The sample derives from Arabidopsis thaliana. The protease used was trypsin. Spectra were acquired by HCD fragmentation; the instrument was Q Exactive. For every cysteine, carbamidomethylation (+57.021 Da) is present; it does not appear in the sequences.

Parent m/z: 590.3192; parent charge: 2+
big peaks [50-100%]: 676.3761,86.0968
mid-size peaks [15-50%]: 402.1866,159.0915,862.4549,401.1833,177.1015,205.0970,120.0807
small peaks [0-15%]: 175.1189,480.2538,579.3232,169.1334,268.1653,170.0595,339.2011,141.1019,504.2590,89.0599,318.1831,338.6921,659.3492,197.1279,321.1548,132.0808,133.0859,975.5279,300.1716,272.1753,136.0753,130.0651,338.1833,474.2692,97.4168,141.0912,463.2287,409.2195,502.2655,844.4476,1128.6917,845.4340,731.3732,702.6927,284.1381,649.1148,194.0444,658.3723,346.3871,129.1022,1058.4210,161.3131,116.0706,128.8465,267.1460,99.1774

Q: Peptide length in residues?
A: A total of 10 residues.

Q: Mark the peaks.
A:
- 86.0968: immonium L/I
- 120.0807: immonium F
- 136.0753: immonium Y
- 159.0915: immonium W
- 169.1334: int(PV-CO)
- 175.1189: y1
- 177.1015: a2
- 197.1279: int(PV)
- 205.0970: b2
- 268.1653: int(PVA)
- 284.1381: int(WP)
- 300.1716: b3-H2O
- 318.1831: b3
- 321.1548: y2-NH3
- 338.1833: y2
- 338.6921: y6 2+
- 339.2011: int(PVAA)
- 409.2195: y3
- 463.2287: y4-NH3
- 480.2538: y4
- 502.2655: int(PVAAY)
- 504.2590: b4
- 579.3232: y5
- 659.3492: y6-NH3
- 676.3761: y6
- 845.4340: y7-NH3
- 862.4549: y7

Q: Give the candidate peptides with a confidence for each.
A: GFIWPVAAYR, probability 99%

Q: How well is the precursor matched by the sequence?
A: The theoretical value, m/z 590.3191, yields a relative error of +0.2 ppm.

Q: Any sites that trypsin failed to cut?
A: Zero.

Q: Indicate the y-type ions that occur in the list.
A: y1, y2, y3, y4, y5, y6 and y7.

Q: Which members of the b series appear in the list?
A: b2, b3 and b4.